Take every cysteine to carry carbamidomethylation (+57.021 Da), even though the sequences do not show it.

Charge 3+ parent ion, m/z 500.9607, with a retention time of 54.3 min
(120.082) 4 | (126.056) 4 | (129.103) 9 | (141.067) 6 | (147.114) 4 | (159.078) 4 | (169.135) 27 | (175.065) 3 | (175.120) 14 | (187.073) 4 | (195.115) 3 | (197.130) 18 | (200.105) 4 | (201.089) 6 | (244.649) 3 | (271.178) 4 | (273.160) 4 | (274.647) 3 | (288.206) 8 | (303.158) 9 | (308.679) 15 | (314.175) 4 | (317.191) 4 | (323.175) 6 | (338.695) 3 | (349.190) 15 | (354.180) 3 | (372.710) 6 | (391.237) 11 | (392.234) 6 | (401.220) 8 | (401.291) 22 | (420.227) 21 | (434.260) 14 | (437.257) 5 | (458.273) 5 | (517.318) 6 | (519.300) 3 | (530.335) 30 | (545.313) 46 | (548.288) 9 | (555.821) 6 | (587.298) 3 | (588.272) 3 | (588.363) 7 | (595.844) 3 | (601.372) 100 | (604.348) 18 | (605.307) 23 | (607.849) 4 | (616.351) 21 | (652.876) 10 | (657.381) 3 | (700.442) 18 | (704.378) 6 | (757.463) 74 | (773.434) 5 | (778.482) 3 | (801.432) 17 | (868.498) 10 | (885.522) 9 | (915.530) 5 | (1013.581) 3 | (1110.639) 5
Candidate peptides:
  PVPPPGAQGVAELLR, probability 0.99
PTMs: none
Mass error: +9.5 ppm
Bonds covered: 13 of 14
Protein match: Malonyl-CoA-acyl carrier protein transacylase, mitochondrial (MCAT, Q8IVS2)
Measured neutral mass: 1499.860 Da
Stretches of unproven order: P1-V2
Annotated peaks:
y5 601.372
y7 757.463
b6 545.313
y4 530.335
a2 169.135
y3 401.291
internal PPPGA 420.227
b7 616.351
y12++ 604.348
y6 700.442
b2 197.130
b9 801.432
internal PPPG 349.190
y1 175.120
y8-H2O++ 434.260
b4 391.237
y13++ 652.876
y8-NH3 868.498
internal PPPGAQ 548.288
y8 885.522
y2 288.206
internal AE 201.089
a6 517.318
y11++ 555.821
internal PPGA 323.175
y11 1110.639
a9 773.434
y2-NH3 271.178
internal AEL 314.175
internal AQ 200.105
internal PP 195.115
y10 1013.581
internal PGAQ 354.180

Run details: Organism: Homo sapiens. These are HCD spectra.